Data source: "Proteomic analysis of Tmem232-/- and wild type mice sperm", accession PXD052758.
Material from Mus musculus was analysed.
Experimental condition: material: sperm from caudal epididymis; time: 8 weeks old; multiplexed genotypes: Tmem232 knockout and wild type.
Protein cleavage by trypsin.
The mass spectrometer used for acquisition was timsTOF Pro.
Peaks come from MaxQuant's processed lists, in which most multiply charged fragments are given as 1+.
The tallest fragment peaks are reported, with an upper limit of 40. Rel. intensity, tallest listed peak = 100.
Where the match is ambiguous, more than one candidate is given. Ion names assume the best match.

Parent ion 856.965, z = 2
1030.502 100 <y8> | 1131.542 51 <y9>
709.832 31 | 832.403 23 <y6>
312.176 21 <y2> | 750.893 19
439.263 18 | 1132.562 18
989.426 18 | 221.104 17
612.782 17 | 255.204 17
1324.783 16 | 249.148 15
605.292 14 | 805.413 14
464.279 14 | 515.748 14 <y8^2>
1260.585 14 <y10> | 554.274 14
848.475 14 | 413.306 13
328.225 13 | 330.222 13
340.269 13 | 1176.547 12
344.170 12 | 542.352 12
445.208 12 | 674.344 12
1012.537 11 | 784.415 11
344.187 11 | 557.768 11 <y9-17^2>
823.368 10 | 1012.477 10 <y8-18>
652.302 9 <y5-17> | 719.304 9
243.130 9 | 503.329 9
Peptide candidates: {"LILLETPTYELDHR": 0.90}
Modified residues: none | Chemical formula: C78H125N19O24 | Calculated mass: 1711.9145 Da | Explained intensity: 37% | Backbone bonds with an ion: 5 of 13 | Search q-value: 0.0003 | Measured neutral mass: 1711.915 Da | Order taken from the database: P7-T8, Y9-D12, H13-R14